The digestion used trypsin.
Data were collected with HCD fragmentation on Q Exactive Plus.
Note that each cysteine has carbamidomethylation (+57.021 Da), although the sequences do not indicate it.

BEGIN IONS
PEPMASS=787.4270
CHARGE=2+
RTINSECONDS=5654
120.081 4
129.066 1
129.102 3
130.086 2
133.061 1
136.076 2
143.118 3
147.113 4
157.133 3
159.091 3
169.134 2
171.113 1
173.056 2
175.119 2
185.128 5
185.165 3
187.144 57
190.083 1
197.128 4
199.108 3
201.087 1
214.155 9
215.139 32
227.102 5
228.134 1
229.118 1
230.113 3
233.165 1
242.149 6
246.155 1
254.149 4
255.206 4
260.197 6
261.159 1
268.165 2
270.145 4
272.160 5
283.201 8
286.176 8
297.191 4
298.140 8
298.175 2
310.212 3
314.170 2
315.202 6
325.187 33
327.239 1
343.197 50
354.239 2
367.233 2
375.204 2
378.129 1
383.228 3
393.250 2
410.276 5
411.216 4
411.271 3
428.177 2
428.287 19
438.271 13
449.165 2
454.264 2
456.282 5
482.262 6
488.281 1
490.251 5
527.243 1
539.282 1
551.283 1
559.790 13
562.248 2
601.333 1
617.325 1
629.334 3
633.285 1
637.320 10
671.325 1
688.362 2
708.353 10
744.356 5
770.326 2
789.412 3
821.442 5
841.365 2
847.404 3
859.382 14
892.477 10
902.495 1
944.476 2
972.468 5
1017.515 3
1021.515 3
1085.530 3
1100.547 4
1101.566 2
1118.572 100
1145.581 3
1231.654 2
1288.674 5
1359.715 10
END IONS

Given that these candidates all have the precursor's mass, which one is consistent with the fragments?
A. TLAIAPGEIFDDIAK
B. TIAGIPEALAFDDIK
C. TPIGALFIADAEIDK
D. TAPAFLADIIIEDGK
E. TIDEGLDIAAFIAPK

B - TIAGIPEALAFDDIK. Count of matched b and y ions: 8 for A, 17 for B, 3 for C, 4 for D and 6 for E.

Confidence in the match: 0.99
Labelled peaks: y10 = 1118.572 | a2 = 187.144 | b4 = 343.197 | b4-H2O = 325.187 | b2 = 215.139 | a5 = 428.287 | b5-H2O = 438.271 | y10^2 = 559.790 | y6 = 708.353 | y5 = 637.320 | y13 = 1359.715 | y8 = 892.477 | int(PEA) = 298.140 | b3 = 286.176 | int(IAG) = 242.149 | y2 = 260.197 | int(PEALA) = 482.262 | a4 = 315.202 | y7 = 821.442 | b5 = 456.282 | int(PE) = 227.102 | y12 = 1288.674 | y4 = 490.251 | int(IA) = 185.128 | y1 = 147.113 | b2-H2O = 197.128 | imm. F = 120.081 | int(GI-CO) = 143.118 | y9 = 1021.515 | int(PE-CO) = 199.108 | y1-H2O = 129.102 | int(IA-CO) = 157.133 | b3-H2O = 268.165 | y1-NH3 = 130.086 | int(AFDD) = 449.165 | y11 = 1231.654 | int(EAL) = 314.170 | int(AG) = 129.066 | int(FDD) = 378.129 | int(EA) = 201.087 | int(GI) = 171.113 | int(DI) = 229.118